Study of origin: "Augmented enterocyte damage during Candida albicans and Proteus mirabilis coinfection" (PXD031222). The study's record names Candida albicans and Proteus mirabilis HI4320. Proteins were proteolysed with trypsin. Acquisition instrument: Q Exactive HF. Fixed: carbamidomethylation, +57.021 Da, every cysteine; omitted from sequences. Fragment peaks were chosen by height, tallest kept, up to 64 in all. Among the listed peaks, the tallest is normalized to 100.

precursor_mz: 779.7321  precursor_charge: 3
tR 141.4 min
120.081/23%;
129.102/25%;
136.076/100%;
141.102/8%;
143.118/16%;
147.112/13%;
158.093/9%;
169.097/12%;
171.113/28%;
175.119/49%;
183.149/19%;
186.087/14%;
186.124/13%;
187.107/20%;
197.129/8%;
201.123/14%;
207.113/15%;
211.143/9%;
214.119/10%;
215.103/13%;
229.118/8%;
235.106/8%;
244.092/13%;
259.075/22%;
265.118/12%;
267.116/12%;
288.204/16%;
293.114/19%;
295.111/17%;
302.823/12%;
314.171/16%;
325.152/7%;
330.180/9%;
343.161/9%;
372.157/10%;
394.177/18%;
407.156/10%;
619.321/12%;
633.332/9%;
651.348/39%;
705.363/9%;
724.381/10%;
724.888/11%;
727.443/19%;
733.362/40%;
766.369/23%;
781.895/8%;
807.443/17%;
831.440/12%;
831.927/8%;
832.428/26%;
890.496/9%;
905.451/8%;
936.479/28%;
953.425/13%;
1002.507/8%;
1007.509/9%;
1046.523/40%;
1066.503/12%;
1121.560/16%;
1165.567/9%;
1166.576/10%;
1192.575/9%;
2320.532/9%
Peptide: RVAYENVVDVANAGIDYAELR
Probability: 99%
PTMs: none
Formula: C102H161N29O34
Intensity explained: 66%
Bond coverage: 12 of 20
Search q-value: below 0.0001
Protein's organism: Proteus mirabilis
Observed mass: 2336.174 Da
Marked peaks: y_1 (175.12); y_2 (288.20); y_5 (651.35); y_6 (766.37); y_8 (936.48); y_9 (1007.51); y_10 (1121.56); y_11 (1192.58); b_5 (619.32); b_6 (733.36); b_7 (832.43); b_9 (1046.52); y_1-NH3 (158.09); y_5-H2O (633.33); b_2-NH3++ (120.08); a_6 (705.36); int(VA-CO) (143.12); int(VA) (171.11); int(AN) (186.09); int(NV-CO) (186.12); int(VD-CO) (187.11); int(ID-CO) (201.12); int(AY-CO) (207.11); int(NV) (214.12); int(VD) (215.10); int(ID) (229.12); int(AY) (235.11); int(EN) (244.09); int(YE-CO) (265.12); int(YE) (293.11); int(VVD) (314.17); int(ENV-H2O) (325.15); int(ENV) (343.16); int(YEN) (407.16); Imm-Y (136.08)